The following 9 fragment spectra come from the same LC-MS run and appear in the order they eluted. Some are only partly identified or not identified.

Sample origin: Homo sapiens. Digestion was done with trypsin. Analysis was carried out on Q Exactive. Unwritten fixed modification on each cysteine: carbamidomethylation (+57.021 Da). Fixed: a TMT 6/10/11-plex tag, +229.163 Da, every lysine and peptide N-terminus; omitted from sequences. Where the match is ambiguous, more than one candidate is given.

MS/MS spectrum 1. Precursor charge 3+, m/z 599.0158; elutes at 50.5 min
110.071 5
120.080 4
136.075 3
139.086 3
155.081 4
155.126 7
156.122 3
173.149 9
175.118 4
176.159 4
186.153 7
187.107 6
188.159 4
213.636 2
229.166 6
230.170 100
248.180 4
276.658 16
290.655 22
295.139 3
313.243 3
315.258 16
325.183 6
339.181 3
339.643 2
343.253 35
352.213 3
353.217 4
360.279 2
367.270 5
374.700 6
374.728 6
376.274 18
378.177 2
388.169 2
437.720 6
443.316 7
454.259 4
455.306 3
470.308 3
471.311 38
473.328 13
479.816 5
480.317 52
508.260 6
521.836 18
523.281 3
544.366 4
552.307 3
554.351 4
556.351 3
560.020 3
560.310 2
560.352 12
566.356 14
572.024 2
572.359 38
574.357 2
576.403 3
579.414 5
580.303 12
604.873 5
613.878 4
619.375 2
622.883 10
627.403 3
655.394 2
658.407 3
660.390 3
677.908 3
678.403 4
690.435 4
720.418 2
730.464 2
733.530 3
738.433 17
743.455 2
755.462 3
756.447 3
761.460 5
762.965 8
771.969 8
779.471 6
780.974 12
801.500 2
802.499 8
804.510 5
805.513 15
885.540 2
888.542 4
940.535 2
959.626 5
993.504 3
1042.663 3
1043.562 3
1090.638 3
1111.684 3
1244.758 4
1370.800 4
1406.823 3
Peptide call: LQPST[Phospho]PEKK
Match probability: 0.99
Alternatives: n/a
Precursor error: -0.3 ppm
Annotated peaks:
230.170 intact tag
315.258 a1
343.253 b1
367.270 y2++
376.274 y1
443.316 a2
471.311 b2
480.317 y4++
521.836 y5-H3PO4++
566.356 parent-H3PO4+++
613.878 y7-H3PO4++
627.403 a4
655.394 b4
677.908 y8-H3PO4++
733.530 y2
738.433 b5-H3PO4
959.626 y4
1042.663 y5-H3PO4

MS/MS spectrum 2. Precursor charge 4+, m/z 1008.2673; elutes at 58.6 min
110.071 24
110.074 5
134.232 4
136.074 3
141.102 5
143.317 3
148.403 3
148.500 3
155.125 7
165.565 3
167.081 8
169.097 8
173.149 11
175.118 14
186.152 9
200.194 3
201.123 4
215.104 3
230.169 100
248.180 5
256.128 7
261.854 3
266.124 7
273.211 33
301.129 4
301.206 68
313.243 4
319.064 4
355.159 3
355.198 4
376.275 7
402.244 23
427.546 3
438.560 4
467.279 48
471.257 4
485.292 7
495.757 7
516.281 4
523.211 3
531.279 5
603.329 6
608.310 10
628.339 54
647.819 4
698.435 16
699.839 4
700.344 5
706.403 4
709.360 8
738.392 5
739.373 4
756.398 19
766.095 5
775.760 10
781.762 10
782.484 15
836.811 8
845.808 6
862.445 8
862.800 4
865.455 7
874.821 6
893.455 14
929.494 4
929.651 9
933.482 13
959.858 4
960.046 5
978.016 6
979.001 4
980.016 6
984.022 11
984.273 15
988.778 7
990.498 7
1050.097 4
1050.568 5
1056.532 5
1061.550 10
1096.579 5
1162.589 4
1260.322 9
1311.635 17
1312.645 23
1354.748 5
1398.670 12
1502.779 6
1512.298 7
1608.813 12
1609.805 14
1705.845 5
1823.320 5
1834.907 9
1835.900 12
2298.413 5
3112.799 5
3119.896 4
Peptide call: APSPTS[Phospho]SAGEEGTKKPEPLSPASYHQPEGVAR
Match probability: 0.25
Alternatives: APSPT[Phospho]SSAGEEGTKKPEPLSPASYHQPEGVAR (0.25); APS[Phospho]PTSSAGEEGTKKPEPLSPASYHQPEGVAR (0.15); APSPTSS[Phospho]AGEEGTKKPEPLSPASYHQPEGVAR (0.15); something unlisted (0.20)
The doubt is over which residue is modified.
Annotated peaks for the first candidate:
110.071 imm(H)
136.074 imm(Y)
141.102 internal PA-CO
169.097 internal PA
175.118 y1
201.123 internal LS
230.169 intact tag
256.128 internal SPA
266.124 internal HQ
273.211 a1
301.129 internal YH
301.206 b1
355.159 internal QPE
402.244 y4
467.279 b3-H2O
485.292 b3
628.339 y6
699.839 y13++
700.344 y13++ 13C
738.392 y7-H2O
739.373 y7-NH3
756.398 y7
893.455 y8
1096.579 y18++
1311.635 y12
1312.645 y12 13C
1398.670 y13
1608.813 y15
1609.805 y15 13C
1834.907 y17
1835.900 y17 13C

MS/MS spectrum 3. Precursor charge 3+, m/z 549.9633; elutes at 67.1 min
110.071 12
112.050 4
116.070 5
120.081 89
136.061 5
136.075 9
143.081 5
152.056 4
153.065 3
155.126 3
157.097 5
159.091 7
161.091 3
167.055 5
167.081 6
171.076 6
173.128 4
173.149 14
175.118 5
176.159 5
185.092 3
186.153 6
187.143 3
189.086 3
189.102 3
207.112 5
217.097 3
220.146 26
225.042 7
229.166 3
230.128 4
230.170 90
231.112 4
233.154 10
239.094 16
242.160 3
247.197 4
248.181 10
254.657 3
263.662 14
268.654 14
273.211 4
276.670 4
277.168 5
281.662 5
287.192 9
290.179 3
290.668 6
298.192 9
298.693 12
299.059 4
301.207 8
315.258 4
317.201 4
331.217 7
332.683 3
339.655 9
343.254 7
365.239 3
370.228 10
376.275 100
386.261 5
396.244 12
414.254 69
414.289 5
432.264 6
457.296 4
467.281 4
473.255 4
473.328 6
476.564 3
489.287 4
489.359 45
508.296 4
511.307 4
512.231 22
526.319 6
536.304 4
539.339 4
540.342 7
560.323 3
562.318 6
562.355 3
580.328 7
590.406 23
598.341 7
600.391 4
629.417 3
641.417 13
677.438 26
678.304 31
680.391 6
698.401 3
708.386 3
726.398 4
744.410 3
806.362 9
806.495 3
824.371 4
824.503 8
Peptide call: TT[Phospho]PSQFSTLK
Match probability: 0.98
Alternatives: n/a
Precursor error: -0.3 ppm; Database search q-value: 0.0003
Annotated peaks:
120.081 imm(F)
157.097 internal PS-CO
161.091 internal ST-CO
167.081 internal PS-H2O
171.076 internal ST-H2O
185.092 internal PS
189.086 internal ST
230.170 intact tag
287.192 y3-NH3++
331.217 b1
376.275 y1
414.254 b2-H3PO4
489.359 y2
511.307 b3-H3PO4
512.231 b2
590.406 y3
598.341 b4-H3PO4
677.438 y4
678.304 b4-H2O
726.398 b5-H3PO4
806.362 b5-H2O
806.495 y5-H2O
824.371 b5
824.503 y5

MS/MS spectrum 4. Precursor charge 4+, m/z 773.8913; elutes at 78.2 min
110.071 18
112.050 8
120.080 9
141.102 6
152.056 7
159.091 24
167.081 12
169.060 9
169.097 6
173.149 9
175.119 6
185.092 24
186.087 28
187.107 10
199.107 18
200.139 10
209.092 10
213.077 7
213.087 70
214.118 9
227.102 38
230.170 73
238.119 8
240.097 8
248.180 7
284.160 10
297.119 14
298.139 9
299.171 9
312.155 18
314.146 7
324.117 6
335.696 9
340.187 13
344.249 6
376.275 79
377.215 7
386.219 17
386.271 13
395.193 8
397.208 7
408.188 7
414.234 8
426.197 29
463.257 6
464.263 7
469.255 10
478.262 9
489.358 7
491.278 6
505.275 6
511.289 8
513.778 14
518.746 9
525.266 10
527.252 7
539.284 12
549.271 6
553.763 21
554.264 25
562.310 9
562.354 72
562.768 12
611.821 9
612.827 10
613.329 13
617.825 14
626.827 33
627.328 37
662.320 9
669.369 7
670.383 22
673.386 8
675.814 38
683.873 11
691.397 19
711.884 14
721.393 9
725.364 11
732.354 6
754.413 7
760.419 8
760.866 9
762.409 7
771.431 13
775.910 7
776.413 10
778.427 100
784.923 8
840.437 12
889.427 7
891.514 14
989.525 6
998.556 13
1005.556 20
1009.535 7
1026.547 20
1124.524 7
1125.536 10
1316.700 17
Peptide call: RQSS[Phospho]TPSAPELGQQPDVNISEWK
Match probability: 0.50
Alternatives: RQSST[Phospho]PSAPELGQQPDVNISEWK (0.25); RQS[Phospho]STPSAPELGQQPDVNISEWK (0.20)
The doubt is over which residue is modified.
Annotated peaks for the first candidate:
141.102 internal AP-CO
159.091 imm(W)
167.081 internal PS-H2O
169.097 internal AP
185.092 internal PS
186.087 internal GQ
199.107 internal TP
209.092 internal PE-H2O
213.087 internal PD
214.118 internal VN
227.102 internal PE
230.170 intact tag
298.139 internal APE
299.171 internal LGQ
312.155 internal PDV
314.146 internal GQQ
335.696 b4-H3PO4++
340.187 internal PEL
376.275 y1
386.219 b5-H3PO4++
386.271 b1
397.208 internal PELG
414.234 internal VNIS
426.197 b5-H2O++
478.262 b7-H3PO4++
513.778 b8-H3PO4++
525.266 internal PELGQ
527.252 b7++
539.284 internal PDVNI
553.763 b8-H2O++
554.264 b8-H2O++ 13C
562.310 b9-H3PO4++
562.354 y2
562.768 b8++
626.827 b10-H3PO4++
627.328 b10-H3PO4++ 13C
670.383 b4-H3PO4
673.386 y3-H2O
675.814 b10++
691.397 y3
711.884 b12-H3PO4++
732.354 b11++
760.419 y4-H2O
760.866 b12++
771.431 b5-H3PO4
775.910 b13-H3PO4++
776.413 b13-H3PO4++ 13C
778.427 y4
891.514 y5
1005.556 y6
1026.547 b8-H3PO4
1124.524 b8
1316.700 y9

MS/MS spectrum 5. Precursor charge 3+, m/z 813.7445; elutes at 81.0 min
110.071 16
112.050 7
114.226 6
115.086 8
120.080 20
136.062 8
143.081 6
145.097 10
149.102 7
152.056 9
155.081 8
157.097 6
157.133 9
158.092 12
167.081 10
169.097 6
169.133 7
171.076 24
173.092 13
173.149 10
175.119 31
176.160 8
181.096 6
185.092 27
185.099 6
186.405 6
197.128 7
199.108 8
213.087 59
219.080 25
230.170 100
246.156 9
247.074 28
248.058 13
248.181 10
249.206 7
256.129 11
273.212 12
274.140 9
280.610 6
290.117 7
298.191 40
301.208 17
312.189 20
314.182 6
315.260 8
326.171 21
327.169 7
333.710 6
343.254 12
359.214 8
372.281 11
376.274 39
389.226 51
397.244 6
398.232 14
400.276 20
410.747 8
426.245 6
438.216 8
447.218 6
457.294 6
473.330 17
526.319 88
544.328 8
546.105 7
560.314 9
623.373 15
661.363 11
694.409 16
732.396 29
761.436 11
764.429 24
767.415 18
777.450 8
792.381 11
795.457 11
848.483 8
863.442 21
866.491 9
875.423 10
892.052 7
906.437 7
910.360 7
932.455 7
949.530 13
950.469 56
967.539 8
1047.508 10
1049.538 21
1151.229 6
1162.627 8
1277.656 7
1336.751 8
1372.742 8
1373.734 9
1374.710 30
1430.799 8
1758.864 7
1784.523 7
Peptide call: AVGS[Phospho]PATATPDLVSMATTQGVR
Match probability: 0.99
Alternatives: n/a
Precursor error: +1.5 ppm; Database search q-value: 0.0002
Annotated peaks:
158.092 y1-NH3
175.119 y1
230.170 intact tag
256.129 internal TAT-H2O
273.212 a1
274.140 internal TAT
290.117 internal SMA
301.208 b1
314.182 y3-NH3
326.171 internal PDL
372.281 a2
400.276 b2
457.294 b3
526.319 b4-H3PO4
560.314 y5
623.373 b5-H3PO4
661.363 y6
694.409 b6-H3PO4
732.396 y7
792.381 b6
795.457 b7-H3PO4
863.442 y8
866.491 b8-H3PO4
875.423 b7-H2O
932.455 y9-H2O
950.469 y9
967.539 b9-H3PO4
1047.508 b9-H2O
1049.538 y10
1162.627 y11
1277.656 y12
1374.710 y13

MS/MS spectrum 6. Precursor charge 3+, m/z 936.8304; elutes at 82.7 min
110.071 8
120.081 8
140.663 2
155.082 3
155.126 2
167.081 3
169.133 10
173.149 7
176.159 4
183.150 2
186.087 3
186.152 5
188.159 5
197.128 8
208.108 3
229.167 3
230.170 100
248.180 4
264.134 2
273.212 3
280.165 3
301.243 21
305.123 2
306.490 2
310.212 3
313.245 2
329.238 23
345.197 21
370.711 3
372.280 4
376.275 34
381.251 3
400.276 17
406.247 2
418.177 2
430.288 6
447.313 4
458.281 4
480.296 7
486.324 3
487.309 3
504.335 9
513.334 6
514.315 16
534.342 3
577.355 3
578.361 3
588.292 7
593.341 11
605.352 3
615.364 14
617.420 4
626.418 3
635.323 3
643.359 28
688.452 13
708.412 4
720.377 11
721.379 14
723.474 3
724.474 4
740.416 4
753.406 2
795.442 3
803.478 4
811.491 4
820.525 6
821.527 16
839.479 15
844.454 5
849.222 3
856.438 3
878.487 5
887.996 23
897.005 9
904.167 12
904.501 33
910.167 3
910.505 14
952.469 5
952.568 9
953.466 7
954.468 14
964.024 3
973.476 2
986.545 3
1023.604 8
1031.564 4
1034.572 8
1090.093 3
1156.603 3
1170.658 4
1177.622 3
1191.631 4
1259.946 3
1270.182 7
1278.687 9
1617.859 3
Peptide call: VANEPVLAFTQGS[Phospho]PERDALQK
Match probability: 0.75
Alternatives: VANEPVLAFT[Phospho]QGSPERDALQK (0.25)
The doubt is over which residue is modified.
Annotated peaks for the first candidate:
120.081 imm(F)
230.170 intact tag
301.243 a1
310.212 internal PVL
329.238 b1
372.280 a2
376.275 y1
381.251 internal PVLA
400.276 b2
480.296 y6++
486.324 a3
487.309 y2-NH3
504.335 y2
514.315 b3
593.341 y8++
615.364 a4
617.420 y3
643.359 b4
688.452 y4
740.416 b5
803.478 y5
811.491 a6
839.479 b6
844.454 y13-H3PO4++
904.167 parent-H3PO4+++
904.501 parent-H3PO4+++ 13C
952.568 b7
1023.604 b8
1034.572 y17-H3PO4++
1170.658 b9
1191.631 y20-H3PO4++

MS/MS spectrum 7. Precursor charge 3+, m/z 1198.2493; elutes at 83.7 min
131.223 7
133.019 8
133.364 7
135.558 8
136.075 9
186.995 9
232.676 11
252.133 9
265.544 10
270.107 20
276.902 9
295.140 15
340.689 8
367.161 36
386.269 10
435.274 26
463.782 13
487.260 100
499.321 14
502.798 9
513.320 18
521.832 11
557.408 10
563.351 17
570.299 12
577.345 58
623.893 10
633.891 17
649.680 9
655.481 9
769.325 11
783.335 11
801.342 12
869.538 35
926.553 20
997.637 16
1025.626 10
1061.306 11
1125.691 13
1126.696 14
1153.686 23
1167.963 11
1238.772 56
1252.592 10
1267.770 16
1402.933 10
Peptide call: RVVLGDGVQLPPGDYSTT[Phospho]PGGTLFSTT[Phospho]PGGTR
Match probability: 0.20
Alternatives: RVVLGDGVQLPPGDYS[Phospho]TTPGGTLFSTT[Phospho]PGGTR (0.15); RVVLGDGVQLPPGDY[Phospho]STTPGGTLFSTT[Phospho]PGGTR (0.10); RVVLGDGVQLPPGDYSTTPGGTLFS[Phospho]TT[Phospho]PGGTR (0.10); something unlisted (0.45)
The doubt is over which residue is modified.
Annotated peaks for the first candidate:
136.075 imm(Y)
252.133 internal PPG
270.107 internal PGD
367.161 internal PPGD
386.269 b1
435.274 b6++
463.782 b7++
487.260 y5
513.320 b8++
570.299 y6-H3PO4
577.345 b9++
633.891 b10++
769.325 y7
869.538 b6
926.553 b7
997.637 a8
1025.626 b8
1125.691 a9
1126.696 a9 13C
1153.686 b9

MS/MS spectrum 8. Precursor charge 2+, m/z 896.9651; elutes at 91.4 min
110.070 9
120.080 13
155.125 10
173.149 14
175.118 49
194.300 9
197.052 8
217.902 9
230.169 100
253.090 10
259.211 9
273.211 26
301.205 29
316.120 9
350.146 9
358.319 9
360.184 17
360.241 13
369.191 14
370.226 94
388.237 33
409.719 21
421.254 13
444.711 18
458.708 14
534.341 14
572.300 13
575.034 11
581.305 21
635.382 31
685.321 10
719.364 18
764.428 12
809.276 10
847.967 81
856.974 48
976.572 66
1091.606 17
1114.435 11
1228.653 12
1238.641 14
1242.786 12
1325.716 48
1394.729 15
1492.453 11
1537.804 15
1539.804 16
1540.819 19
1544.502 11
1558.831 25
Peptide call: AS[Phospho]PHDVLETIFVR
Match probability: 0.99
Alternatives: n/a
Precursor error: +1.8 ppm; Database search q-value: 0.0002
Annotated peaks:
110.070 imm(H)
120.080 imm(F)
175.118 y1
230.169 intact tag
253.090 internal HD
273.211 a1
301.205 b1
350.146 internal PHD
370.226 b2-H3PO4
409.719 b6-H3PO4++
421.254 y3
458.708 b6++
534.341 y4
581.305 b9-H3PO4++
635.382 y5
719.364 b5-H3PO4
764.428 y6
847.967 parent-H3PO4++
976.572 y8
1091.606 y9
1228.653 y10
1325.716 y11
1394.729 y12-H3PO4

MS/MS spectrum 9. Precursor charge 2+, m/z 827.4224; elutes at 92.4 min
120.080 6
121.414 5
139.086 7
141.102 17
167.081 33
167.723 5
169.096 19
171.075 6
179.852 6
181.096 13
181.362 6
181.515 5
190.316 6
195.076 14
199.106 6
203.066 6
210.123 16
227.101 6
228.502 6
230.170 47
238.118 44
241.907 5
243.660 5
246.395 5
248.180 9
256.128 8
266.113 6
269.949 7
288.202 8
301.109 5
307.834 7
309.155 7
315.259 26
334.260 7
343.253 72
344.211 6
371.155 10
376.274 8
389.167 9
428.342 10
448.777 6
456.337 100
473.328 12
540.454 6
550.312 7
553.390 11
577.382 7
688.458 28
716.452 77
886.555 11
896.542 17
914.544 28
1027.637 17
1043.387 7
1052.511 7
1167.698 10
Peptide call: LLPYPTLAS[Phospho]PASD
Match probability: 0.99
Alternatives: n/a
Precursor error: +2.2 ppm; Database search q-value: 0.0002
Annotated peaks:
141.102 internal PA-CO
169.096 internal PA
181.096 internal PT-H2O
199.106 internal PT
203.066 y2-H2O
230.170 intact tag
238.118 internal PAS-H2O
256.128 internal PAS
315.259 a1
343.253 b1
371.155 y4-H2O
389.167 y4
428.342 a2
456.337 b2
553.390 b3
688.458 a4
716.452 b4
886.555 a6
896.542 b6-H2O
914.544 b6
1027.637 b7
1167.698 b9-H3PO4